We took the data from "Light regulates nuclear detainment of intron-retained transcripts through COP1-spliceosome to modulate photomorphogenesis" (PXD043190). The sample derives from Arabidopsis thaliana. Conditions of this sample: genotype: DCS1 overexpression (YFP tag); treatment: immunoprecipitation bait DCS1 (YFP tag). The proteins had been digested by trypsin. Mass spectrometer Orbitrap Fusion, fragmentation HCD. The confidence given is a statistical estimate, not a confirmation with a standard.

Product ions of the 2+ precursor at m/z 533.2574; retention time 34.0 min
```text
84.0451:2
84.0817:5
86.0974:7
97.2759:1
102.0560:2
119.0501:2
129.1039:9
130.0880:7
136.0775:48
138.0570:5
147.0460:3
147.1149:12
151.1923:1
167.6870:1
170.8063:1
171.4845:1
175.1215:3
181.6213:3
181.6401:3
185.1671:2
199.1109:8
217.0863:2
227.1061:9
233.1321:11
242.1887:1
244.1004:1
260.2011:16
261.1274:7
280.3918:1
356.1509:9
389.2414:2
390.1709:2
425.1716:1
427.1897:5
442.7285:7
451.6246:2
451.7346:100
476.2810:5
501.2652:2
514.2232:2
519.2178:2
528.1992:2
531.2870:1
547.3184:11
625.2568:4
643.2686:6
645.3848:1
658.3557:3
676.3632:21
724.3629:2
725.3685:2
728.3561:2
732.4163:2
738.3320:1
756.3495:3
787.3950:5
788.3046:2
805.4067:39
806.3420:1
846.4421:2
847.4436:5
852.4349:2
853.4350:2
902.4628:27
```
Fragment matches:
y1 +K	147.11
y2 +L	260.20
y3 +E	389.24
y4 +S	476.28
y5 +A	547.32
y6 +E	676.36
y7 +E	805.41
y8 +P	902.46
y8 2+	451.73
b2 +YP	261.13
b3 +E	390.17
b4 +E	519.22
y1-H2O	129.10
y1-NH3	130.09
y2-H2O	242.19
y6-H2O	658.36
y7-H2O	787.40
y8-H2O 2+	442.73
a2	233.13
PE-CO internal	199.11
SE internal	217.09
PE internal	227.11
PEE internal	356.15
PEEA internal	427.19
PEEAS internal	514.22
PEEASE internal	643.27
imm. E-H2O	84.05
imm. K-NH3	84.08
imm. L/I	86.10
imm. E	102.06
imm. Y	136.08
Peptide matches: {"YPEEASELK": "99%"}
Elemental formula: C47H72N10O18
Explained intensity: 85%
Bonds covered: 8 of 8
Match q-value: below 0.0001
Precursor neutral mass: 1064.500 Da